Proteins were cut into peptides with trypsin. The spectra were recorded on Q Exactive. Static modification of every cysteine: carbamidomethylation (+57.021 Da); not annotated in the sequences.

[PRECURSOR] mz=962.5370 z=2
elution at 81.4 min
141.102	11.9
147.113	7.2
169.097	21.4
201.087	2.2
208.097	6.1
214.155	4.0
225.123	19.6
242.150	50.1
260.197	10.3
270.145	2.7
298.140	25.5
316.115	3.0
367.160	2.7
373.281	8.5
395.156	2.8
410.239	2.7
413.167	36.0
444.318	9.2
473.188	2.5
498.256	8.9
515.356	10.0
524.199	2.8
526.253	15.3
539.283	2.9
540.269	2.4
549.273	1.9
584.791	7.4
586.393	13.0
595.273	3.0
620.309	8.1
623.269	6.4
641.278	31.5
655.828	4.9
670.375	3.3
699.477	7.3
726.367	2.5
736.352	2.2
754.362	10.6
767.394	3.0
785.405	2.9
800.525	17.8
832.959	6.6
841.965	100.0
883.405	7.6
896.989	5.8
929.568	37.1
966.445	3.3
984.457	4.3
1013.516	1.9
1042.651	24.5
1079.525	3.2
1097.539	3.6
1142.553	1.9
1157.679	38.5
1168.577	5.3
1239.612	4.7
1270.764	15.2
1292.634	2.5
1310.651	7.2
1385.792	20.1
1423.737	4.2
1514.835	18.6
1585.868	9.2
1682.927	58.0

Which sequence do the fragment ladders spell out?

Precursor (2+) at m/z 962.5370: neutral mass 1923.059 Da.

y series, read from the C-terminus, starting from water plus a proton (19.018):
y1 147.113: +128.095 = K
y2 260.197: +113.084 = L/I
y3 373.281: +113.084 = L/I
y4 444.318: +71.037 = A
y5 515.356: +71.038 = A
y6 586.393: +71.037 = A
y7 699.477: +113.084 = L/I
y8 800.525: +101.048 = T
y9 929.568: +129.043 = E
y10 1042.651: +113.083 = L/I
y11 1157.679: +115.028 = D
y12 1270.764: +113.085 = L/I
y13 1385.792: +115.028 = D
y14 1514.835: +129.043 = E
y15 1585.868: +71.033 = A
y16 1682.927: +97.059 = P
From the last y ion to the whole peptide (MH+): 241.14 = maybe L/I + Q; order not shown

b series (read from the N-terminus; start 1.007, a proton):
b2 242.150: +241.143 = maybe L/I + Q; order not shown
b4 410.239: +168.089 = maybe A + P; order not shown
b5 539.283: +129.044 = E
b7 767.394: +228.111 = maybe D + L/I, or E + V, or M + P; order not shown

These steps get as far as [241.143 Da]PAEDLDLETLAAALLK, leaving the gaps open. L = Leu or Ile.

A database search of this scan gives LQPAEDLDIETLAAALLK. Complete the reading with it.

The gap of 241.143 is LQ, calculated 241.143.
Its calculated mass is 1923.056 Da, and the precursor gives 1923.059.

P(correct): 99%
Identified fragments: 841.965 = y16^2 | 1682.927 = y16 | 242.150 = b2 | 1157.679 = y11 | 929.568 = y9 | 413.167 = PAED internal | 641.278 = PAEDLD internal | 298.140 = PAE internal | 1042.651 = y10 | 169.097 = PA internal | 1385.792 = y13 | 225.123 = b2-NH3 | 1514.835 = y14 | 800.525 = y8 | 526.253 = PAEDL internal | 1270.764 = y12 | 586.393 = y6 | 141.102 = PA-CO internal | 260.197 = y2 | 515.356 = y5 | 1585.868 = y15 | 444.318 = y4 | 373.281 = y3 | 699.477 = y7 | 147.113 = y1 | 832.959 = y16-H2O^2 | 896.989 = y17-H2O^2 | 214.155 = a2 | 316.115 = AED internal | 767.394 = b7 | 539.283 = b5 | 410.239 = b4 | 473.188 = EDLD internal | 201.087 = AE internal